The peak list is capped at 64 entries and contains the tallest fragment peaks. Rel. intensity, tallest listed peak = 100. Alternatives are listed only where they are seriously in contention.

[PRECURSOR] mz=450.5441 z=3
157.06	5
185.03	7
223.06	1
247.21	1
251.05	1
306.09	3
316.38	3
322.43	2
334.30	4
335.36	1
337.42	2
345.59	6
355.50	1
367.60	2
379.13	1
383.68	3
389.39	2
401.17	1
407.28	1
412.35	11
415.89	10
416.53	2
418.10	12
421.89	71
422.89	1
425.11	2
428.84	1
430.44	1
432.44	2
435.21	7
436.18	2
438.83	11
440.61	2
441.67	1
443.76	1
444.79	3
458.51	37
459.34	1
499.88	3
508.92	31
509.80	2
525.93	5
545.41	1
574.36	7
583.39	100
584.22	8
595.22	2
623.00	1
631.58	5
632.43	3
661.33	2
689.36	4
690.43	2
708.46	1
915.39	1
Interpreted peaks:
689.36: y6
458.51: y8(2+) +PE
508.92: y9(2+) +T
583.39: y10(2+) +C[Methylthio]
389.39: y10(3+)
421.89: y11(3+) +P
185.03: b2 +SP
435.21: b4 +C[Methylthio]T
499.88: y9-18(2+)
574.36: y10-18(2+)
418.10: b4-17
415.89: y11-18(3+) or y11-17(3+)
444.79: precursor-18(3+)
436.18: b4 13C
690.43: y6 13C
Candidate peptides:
- SPC[Methylthio]TPEGSELKR - 99%
Modifications: methylthio (MMTS) blocking on C3 | Elemental formula: C54H92N16O20S2 | Error: -0.8 ppm | Intensity explained: 73% | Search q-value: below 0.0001 | Order not shown by the fragments: P5-E6, G7-R12

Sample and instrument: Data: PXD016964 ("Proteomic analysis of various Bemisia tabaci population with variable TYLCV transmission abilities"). The sample under study is from Bemisia tabaci. Recorded for this sample: material: whole adult insects; medium: cotton seedlings. Digest: trypsin. Measured on LTQ Orbitrap Velos. Expect fragment mass errors of up to 0.5 m/z.